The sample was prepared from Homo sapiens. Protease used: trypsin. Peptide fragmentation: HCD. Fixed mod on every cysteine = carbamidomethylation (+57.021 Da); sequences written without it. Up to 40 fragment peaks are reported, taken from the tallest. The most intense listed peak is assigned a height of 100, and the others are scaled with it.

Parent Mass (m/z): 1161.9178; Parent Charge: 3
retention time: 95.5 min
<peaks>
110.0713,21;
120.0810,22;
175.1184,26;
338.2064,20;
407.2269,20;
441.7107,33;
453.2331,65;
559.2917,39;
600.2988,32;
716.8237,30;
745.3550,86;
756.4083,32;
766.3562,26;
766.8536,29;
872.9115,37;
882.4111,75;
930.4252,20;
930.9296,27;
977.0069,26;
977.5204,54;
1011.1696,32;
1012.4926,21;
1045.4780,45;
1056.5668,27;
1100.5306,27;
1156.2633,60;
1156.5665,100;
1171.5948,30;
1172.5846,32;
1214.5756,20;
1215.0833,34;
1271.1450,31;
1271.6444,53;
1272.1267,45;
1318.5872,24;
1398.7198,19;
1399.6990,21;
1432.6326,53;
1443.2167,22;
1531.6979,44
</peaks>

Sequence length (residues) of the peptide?
The peptide has 30 residues.

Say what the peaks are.
imm(H) 110.0713
imm(F) 120.0810
y(1) 175.1184
b(3) 338.2064
y(8)++ 441.7107
b(4) 453.2331
y(5) 559.2917
b(5) 600.2988
y(12)++ 716.8237
y(7) 745.3550
b(13)++ 756.4083
y(13)++ 766.3562
y(13)++ M+1 766.8536
y(15)++ 872.9115
y(8) 882.4111
y(16)++ 930.4252
y(16)++ M+1 930.9296
b(17)++ 977.0069
y(9) 1045.4780
b(9) 1056.5668
y(19)++ 1100.5306
b(10) 1171.5948
y(21)++ 1214.5756
y(21)++ M+1 1215.0833
y(11) 1318.5872
b(12) 1398.7198
y(12) 1432.6326
y(13) 1531.6979

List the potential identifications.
{"[Gln->pyro-Glu]-QLLDFSQKLDINLLDNVVNCLYHGEGAQQR": "99%"}

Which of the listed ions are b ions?
b3, b4, b5, b9, b10, b12, b13 and b17.

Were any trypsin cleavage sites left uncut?
Uncut after K8; total 1.